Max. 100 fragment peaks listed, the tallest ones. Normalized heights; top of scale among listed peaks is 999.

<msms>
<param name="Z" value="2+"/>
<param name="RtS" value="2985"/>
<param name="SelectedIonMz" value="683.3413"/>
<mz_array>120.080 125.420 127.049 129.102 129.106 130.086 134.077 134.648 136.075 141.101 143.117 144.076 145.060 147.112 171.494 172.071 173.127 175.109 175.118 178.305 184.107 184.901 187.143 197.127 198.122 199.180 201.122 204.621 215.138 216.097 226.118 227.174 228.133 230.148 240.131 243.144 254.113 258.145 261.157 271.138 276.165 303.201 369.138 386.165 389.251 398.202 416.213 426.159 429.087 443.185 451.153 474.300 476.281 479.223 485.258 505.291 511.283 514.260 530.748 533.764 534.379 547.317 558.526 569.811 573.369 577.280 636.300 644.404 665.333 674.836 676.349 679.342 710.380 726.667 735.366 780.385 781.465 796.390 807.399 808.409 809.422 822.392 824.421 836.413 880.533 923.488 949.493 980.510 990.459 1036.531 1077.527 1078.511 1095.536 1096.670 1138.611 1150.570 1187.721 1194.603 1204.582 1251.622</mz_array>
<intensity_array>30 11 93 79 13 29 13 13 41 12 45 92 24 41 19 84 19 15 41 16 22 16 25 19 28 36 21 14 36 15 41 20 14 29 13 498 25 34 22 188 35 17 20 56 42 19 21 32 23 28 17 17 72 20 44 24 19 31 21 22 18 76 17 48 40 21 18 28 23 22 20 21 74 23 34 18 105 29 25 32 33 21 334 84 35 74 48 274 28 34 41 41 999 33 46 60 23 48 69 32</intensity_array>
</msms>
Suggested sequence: [Carbamidomethyl]-NVDGVNYASITR
Estimated confidence: favoured
Competing matches: none close
Peak annotations: imm. Y (136.075) | a1 (144.076) | b1 (172.071) | SI-CO internal (173.127) | y1 (175.118) | IT-CO internal (187.143) | IT-H2O internal (197.127) | SI internal (201.122) | IT internal (215.138) | a2 (243.144) | b2-NH3 (254.113) | b2 (271.138) | y2 (276.165) | b3-NH3 (369.138) | b3 (386.165) | y3 (389.251) | b4-NH3 (426.159) | b4 (443.185) | y4 (476.281) | y5 (547.317) | y6 (710.380) | y7-NH3 (807.399) | y7 (824.421) | y8 (923.488) | y9 (980.510) | y10-H2O (1077.527) | y10-NH3 (1078.511) | y10 (1095.536) | y11 (1194.603)

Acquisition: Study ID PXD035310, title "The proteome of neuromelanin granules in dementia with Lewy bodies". Origin (species): Homo sapiens. Proteolysis was carried out with trypsin. Fragmentation: HCD; instrument: Orbitrap Fusion Lumos.